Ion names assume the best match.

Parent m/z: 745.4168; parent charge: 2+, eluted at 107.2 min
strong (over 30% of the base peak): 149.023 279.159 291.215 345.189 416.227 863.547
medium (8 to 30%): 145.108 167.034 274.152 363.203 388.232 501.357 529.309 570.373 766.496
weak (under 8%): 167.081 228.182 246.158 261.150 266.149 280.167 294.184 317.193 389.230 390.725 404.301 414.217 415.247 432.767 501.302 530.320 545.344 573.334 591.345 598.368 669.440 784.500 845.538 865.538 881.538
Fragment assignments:
m/z 145.108: intact tag
m/z 246.158: a1
m/z 274.152: b1
m/z 291.215: y1
m/z 294.184: int(PPV)
m/z 317.193: a2
m/z 345.189: b2
m/z 388.232: a3
m/z 404.301: y2
m/z 416.227: b3
m/z 501.357: y3
m/z 529.309: b4
m/z 570.373: y4-H3PO4
m/z 573.334: y9++
m/z 669.440: y5-H3PO4
m/z 766.496: y6-H3PO4
m/z 863.547: y7-H3PO4
Leading candidate: [+144.1021]-EAALPPVS[+79.9663]PLK[+144.1021], probability 0.99
PTMs: an iTRAQ 4-plex tag on the N-terminus, phosphorylation on S8 and an iTRAQ 4-plex tag on K11; Molecular formula: C60[13C]6H113N14[15N]2O20P; Monoisotopic mass: 1488.8197 Da; Precursor mass error: -0.4 ppm; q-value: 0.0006; Observed mass: 1488.819 Da; Stretches of unproven order: P5-S8

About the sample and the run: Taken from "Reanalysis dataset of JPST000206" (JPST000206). Organism: Homo sapiens. Conditions of this sample: strain: HCT116; material: cells; extract: IMAC phosphopeptide enrichment; itraq mix: metastatic clone (116, 117) and non-metastatic parent clone (114, 115). For digestion, trypsin was used. Instrument used: LTQ Orbitrap Velos.